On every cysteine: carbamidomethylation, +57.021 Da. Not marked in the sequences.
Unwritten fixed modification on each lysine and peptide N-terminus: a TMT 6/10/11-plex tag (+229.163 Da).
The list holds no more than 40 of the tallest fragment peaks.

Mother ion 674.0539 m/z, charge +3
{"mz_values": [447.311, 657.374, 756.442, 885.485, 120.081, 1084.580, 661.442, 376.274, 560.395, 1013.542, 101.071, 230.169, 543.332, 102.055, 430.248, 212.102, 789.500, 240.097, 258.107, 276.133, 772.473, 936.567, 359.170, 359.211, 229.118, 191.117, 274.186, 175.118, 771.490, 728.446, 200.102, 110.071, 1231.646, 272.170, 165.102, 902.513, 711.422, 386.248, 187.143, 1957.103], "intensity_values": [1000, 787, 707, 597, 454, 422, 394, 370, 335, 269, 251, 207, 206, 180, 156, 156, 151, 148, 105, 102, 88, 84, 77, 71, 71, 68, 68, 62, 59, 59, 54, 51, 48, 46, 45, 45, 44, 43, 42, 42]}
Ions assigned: [(447.311, "y2"), (657.374, "b4"), (756.442, "b5"), (885.485, "b6"), (120.081, "Imm-F"), (1084.580, "b8"), (661.442, "y4"), (376.274, "y1"), (560.395, "y3"), (1013.542, "b7"), (101.071, "Imm-Q"), (230.169, "whole tag"), (543.332, "b3"), (102.055, "Imm-E"), (430.248, "b2"), (789.500, "y5"), (240.097, "internal-EQ-H2O"), (258.107, "internal-EQ"), (276.133, "internal-FQ"), (772.473, "y5-NH3"), (936.567, "y6"), (359.211, "b1"), (229.118, "internal-VE"), (771.490, "y5-H2O"), (728.446, "a5"), (200.102, "internal-QA"), (1231.646, "b9"), (386.248, "y5-H2O++")]
Candidate: EAINVEQAFQTIAK
Match confidence: confident, 99%
Mods: only the fixed ones; Elemental formula: C85[13C]8H152N20[15N]2O27; Calculated mass: 2019.1406 Da; Error: -0.4 ppm; Share of listed intensity explained: 91%; Cleavages seen: 13 of 13; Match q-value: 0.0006

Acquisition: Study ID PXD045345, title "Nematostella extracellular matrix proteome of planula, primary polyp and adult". Origin (species): Nematostella vectensis. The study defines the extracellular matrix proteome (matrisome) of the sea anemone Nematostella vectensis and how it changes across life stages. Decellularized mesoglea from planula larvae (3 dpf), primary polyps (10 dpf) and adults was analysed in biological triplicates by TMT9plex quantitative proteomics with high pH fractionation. Cleavage enzyme: trypsin. Instrument = Q Exactive.